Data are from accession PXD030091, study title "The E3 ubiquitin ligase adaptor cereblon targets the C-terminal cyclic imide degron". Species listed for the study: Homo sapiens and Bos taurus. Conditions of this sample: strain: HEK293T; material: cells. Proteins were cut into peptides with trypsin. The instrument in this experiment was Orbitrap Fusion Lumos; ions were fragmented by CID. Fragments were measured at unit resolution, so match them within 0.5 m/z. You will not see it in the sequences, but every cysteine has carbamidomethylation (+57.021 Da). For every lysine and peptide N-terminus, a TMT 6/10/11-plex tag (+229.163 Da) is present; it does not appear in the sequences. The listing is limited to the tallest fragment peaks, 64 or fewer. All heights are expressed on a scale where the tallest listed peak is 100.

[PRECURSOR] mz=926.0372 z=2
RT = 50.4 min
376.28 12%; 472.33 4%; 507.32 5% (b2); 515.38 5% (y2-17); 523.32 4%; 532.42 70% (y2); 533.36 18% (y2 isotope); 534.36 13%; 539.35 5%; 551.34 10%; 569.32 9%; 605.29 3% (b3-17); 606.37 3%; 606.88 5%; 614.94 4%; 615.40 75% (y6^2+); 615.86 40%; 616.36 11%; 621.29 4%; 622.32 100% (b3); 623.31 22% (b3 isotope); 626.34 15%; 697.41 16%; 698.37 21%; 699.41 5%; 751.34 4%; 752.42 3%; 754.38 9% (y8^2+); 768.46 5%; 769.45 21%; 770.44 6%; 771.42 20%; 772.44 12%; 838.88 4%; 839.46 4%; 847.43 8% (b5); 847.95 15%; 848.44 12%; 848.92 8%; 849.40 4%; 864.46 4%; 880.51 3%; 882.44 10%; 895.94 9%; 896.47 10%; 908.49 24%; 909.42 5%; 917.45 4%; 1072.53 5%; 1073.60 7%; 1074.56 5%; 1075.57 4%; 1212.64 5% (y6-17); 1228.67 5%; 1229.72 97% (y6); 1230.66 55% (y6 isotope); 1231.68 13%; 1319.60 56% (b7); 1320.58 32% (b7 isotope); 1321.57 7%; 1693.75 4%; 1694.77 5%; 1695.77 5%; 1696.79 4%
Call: NYDPQKDKR
Estimated confidence: 98%
PTMs: only the fixed ones
Calculated monoisotopic mass: 1850.0619 Da
Error: -1.1 ppm
Share of listed intensity explained: 56%
Order not shown by the fragments: P4-Q5, K6-D7, K8-R9